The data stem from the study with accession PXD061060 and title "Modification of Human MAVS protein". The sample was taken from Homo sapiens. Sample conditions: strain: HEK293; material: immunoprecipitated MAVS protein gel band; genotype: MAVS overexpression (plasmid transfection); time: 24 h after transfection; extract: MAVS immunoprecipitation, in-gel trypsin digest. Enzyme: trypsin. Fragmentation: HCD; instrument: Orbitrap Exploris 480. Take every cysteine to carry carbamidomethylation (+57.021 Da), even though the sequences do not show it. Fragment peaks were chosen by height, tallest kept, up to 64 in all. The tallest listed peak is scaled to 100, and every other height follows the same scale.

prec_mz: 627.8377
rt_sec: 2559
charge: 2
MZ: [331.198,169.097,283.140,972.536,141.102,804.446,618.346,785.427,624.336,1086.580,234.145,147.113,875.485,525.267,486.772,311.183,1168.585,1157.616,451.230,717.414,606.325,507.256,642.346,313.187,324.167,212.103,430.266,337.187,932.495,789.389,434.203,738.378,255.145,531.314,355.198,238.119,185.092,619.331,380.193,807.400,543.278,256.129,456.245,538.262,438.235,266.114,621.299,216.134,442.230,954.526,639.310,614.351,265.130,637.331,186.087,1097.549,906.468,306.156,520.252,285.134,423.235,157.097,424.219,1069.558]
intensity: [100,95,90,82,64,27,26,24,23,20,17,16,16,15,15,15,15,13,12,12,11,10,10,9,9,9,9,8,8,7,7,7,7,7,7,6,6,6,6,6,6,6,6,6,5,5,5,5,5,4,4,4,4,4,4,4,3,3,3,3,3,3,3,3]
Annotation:
141.102 → a2
147.113 → y1
157.097 → int(PS-CO)
169.097 → b2
185.092 → int(PS)
186.087 → int(AN)
212.103 → int(NP)
216.134 → y2-H2O
234.145 → y2
238.119 → int(PAS-H2O)
255.145 → a3
256.129 → int(PAS)
265.130 → b3-H2O
266.114 → b3-NH3
283.140 → b3
313.187 → y3-H2O
331.198 → y3
355.198 → int(PASV)
380.193 → b4
423.235 → a5
430.266 → y4
434.203 → b5-NH3
442.230 → int(PASVS)
451.230 → b5
486.772 → y10 2+
520.252 → b6-H2O
531.314 → y5
538.262 → b6
543.278 → int(PASVST)
618.346 → y6
619.331 → precursor-NH3 2+
637.331 → b7
717.414 → y7
804.446 → y8
807.400 → b9-H2O
875.485 → y9
906.468 → b10-H2O
954.526 → y10-H2O
972.536 → y10
1069.558 → y11-NH3
1086.580 → y11
1157.616 → y12
Rank 1: PANPASVSTVPSK
Confidence in the match: 99%
Mods: none
Precursor error: -0.6 ppm
Explained intensity: 79%
Precursor neutral mass: 1253.661 Da
Termini: one end was not made by the enzyme
Residues the ladder does not order: none